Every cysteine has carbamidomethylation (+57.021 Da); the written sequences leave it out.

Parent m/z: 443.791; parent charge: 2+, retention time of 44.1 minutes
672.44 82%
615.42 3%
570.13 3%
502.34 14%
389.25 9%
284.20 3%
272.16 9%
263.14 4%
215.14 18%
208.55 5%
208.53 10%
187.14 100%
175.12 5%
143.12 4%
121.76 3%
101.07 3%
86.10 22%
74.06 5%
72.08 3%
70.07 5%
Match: TLGLLLTR, confident
Modified residues: none; Calculated monoisotopic mass: 885.5648 Da; Share of listed intensity explained: 87%; Species: Amycolatopsis mediterranei
Identified fragments:
187.14  a2
672.44  y6
86.10  imm. L/I
215.14  b2
502.34  y4
389.25  y3
272.16  b3
74.06  a1
175.12  y1
284.20  int. LGL
615.42  y5

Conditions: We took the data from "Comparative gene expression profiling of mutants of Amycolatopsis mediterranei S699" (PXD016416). Organism(s): Amycolatopsis mediterranei S699. Proteome profiling compares wild type Amycolatopsis mediterranei S699 with the mutant DCO#34, which produces 24-desmethylrifamycin B, at 42 h and 96 h of growth to study how rifamycin and its analog are made. A strain that does not produce the analog serves as negative control. The sample: material: cells. Protease for the digest: trypsin. Data acquired on Q Exactive.